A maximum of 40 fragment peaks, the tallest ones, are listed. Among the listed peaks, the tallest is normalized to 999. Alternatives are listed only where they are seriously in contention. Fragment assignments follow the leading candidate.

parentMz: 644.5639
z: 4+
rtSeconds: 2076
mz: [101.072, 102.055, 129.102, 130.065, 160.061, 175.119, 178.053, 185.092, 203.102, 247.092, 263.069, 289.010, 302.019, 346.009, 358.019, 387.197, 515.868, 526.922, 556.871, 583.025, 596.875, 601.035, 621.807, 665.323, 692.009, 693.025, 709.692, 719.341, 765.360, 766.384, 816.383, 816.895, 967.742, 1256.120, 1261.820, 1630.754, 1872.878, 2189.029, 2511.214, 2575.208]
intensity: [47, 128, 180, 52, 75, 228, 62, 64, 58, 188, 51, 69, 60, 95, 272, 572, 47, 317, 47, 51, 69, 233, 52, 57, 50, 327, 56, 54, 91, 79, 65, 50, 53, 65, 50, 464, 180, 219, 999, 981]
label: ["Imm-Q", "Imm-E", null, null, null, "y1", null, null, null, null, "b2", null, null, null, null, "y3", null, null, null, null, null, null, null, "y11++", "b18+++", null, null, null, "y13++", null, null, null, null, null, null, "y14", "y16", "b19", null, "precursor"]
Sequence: M(+15.99)DQLAKELTAEKRLEGEDDPDR - probable, 90%
Modified residues: oxidation on M1
Formula: C105H175N31O42S
Matched intensity: 45%
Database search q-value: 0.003
From protein: Chromogranin-A (Chga, P26339)
Residues: 361-382
Species: Mus musculus
Order taken from the database: M1-D2, Q3-K6, E7-L8, A10-E11, K12-D18, P20-D21

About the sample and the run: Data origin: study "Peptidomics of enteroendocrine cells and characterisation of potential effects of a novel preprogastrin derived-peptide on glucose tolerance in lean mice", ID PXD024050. Species: Mus musculus. Protease: none. MS/MS acquired on Q Exactive.